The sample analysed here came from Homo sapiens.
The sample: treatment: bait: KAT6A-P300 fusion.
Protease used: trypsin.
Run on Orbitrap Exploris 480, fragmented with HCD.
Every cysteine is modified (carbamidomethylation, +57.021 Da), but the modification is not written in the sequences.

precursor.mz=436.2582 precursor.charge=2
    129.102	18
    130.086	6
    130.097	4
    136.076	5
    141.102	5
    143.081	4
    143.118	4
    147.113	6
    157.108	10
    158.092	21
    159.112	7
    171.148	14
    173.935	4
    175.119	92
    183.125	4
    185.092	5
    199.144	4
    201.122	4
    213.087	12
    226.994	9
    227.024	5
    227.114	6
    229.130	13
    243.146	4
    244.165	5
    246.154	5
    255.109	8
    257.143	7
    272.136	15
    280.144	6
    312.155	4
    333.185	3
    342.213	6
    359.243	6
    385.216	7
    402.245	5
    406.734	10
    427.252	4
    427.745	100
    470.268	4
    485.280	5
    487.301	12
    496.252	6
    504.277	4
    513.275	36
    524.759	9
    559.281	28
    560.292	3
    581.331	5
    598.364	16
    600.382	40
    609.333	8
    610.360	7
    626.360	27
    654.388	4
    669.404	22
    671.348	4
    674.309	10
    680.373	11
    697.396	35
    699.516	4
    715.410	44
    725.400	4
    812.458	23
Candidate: RVEQLAR (confident)
Modified residues: none | Calculated mass: 870.5035 Da | Mass error: -2.0 ppm | Share of listed intensity explained: 60% | Backbone bonds with an ion: 5 of 6 | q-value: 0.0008
Interpreted peaks: 175.119 = y1; 246.154 = y2; 359.243 = y3; 487.301 = y4; 715.410 = y6; 385.216 = b3; 513.275 = b4; 257.143 = b4^2; 626.360 = b5; 697.396 = b6; 157.108 = y1-H2O; 158.092 = y1-NH3; 229.130 = y2-NH3; 342.213 = y3-NH3; 470.268 = y4-NH3; 496.252 = b4-NH3; 609.333 = b5-NH3; 680.373 = b6-NH3; 485.280 = a4; 598.364 = a5; 669.404 = a6; 427.252 = prec-H2O^2; 427.745 = prec-NH3^2